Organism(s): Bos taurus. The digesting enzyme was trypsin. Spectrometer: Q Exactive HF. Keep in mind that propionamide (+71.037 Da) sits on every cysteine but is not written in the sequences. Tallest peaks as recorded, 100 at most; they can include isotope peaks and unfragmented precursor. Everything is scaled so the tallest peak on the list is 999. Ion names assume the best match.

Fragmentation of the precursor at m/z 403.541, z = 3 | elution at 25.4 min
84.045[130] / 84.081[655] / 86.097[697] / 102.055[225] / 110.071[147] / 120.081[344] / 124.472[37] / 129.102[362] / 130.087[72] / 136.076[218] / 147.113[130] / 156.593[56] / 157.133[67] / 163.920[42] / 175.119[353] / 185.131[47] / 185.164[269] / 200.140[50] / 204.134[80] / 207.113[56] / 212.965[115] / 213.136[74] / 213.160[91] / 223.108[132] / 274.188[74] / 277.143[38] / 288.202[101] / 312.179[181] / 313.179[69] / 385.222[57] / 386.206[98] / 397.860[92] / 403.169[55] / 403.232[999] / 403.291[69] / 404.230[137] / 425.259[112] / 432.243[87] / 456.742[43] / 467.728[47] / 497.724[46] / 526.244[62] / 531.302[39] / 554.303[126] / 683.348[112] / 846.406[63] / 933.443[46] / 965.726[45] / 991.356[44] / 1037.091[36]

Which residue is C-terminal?
That is arginine (R).

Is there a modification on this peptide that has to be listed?
No, there is none to report.

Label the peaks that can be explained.
84.045 → imm E-H2O
84.081 → imm K-NH3
86.097 → imm L/I
102.055 → imm E
110.071 → imm H
120.081 → imm F
136.076 → imm Y
156.593 → y2++
175.119 → y1
213.136 → y3++
312.179 → y2
313.179 → y2 iso1
397.860 → precursor-NH3+++
425.259 → y3
554.303 → y4
683.348 → y5
846.406 → y6
933.443 → y7

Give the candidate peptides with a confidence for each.
KFSYEELHR (prob. 0.99)

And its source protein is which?
Mitochondrial glutathione transporter SLC25A40 (SLC25A40, Q0VCH6), residues 173 to 181 (shared; other genes: 1).

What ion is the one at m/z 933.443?
m/z 933.443 = y7; the last 7 residues (SYEELHR), charge 1+.

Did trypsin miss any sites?
Yes: after K1 (1 in all).